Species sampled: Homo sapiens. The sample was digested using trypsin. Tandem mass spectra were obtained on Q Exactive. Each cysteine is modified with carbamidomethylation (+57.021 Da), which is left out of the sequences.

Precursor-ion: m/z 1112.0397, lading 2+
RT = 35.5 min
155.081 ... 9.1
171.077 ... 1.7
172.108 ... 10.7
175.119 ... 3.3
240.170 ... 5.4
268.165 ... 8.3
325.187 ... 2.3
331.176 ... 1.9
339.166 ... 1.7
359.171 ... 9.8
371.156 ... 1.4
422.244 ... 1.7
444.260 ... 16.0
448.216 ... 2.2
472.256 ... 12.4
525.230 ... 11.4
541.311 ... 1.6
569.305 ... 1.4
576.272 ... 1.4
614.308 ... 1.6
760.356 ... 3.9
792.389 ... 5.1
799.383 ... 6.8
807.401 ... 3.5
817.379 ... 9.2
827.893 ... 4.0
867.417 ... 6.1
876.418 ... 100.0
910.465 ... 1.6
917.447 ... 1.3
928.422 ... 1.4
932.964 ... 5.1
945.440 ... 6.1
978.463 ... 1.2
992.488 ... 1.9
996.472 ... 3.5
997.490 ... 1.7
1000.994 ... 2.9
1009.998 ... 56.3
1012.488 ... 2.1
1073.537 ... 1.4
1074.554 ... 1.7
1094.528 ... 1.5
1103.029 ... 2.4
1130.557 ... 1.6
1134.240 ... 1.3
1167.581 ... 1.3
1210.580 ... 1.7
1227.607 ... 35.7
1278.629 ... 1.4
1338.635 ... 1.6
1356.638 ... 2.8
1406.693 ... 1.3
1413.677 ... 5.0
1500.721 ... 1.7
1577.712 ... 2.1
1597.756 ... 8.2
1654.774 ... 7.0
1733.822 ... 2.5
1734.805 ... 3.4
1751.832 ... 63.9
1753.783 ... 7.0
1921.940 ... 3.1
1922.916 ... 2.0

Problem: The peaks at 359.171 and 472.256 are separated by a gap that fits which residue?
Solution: The gap comes to 113.085. The residue that fits is leucine or isoleucine (L/I), residue mass 113.084.

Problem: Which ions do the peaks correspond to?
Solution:
y1+ 175.12
y4+ 448.22
y6+ 576.27
y8+ 760.36
y9+ 817.38
y10+ 945.44
y11+ 1073.54
y12+ 1130.56
y13+ 1227.61
y13++ 614.31
y14+ 1356.64
y15+ 1413.68
y16+ 1500.72
y17+ 1597.76
y17++ 799.38
y18+ 1654.77
y18++ 827.89
y19+ 1751.83
y19++ 876.42
y20++ 932.96
y21+ 1921.94
y22++ 1010.00
b4+ 359.17
b5+ 472.26
b6+ 569.31
b11+ 996.47
b15+ 1406.69
y10-NH3+ 928.42
y13-NH3+ 1210.58
y14-H2O+ 1338.64
y19-H2O+ 1733.82
y19-NH3+ 1734.81
y19-H2O++ 867.42
y22-H2O++ 1000.99
b11-H2O+ 978.46
a4+ 331.18
a5+ 444.26
a6+ 541.31
precursor-H2O++ 1103.03
internal PG 155.08
internal PGL 268.17
internal GLPG 325.19
internal PGPS 339.17
internal PSGE 371.16
internal PGPSGE 525.23

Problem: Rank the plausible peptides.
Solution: GFPGLPGPSGEPGKQGPSGASGER
How sure: near certain, 99%

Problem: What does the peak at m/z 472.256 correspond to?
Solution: The ion b5+ accounts for m/z 472.256: the first 5 residues (GFPGL), charge 1+.

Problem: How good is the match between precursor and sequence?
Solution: The deviation from the calculated m/z of 1112.0431 is -3.0 ppm.

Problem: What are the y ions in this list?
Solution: y1, y4, y6, y8, y9, y10, y11, y12, y13, y14, y15, y16, y17, y18, y19, y20, y21 and y22.

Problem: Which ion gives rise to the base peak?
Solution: m/z 876.418 is due to y19++, that is, the last 19 residues (PGPSGEPGKQGPSGASGER), charge 2+.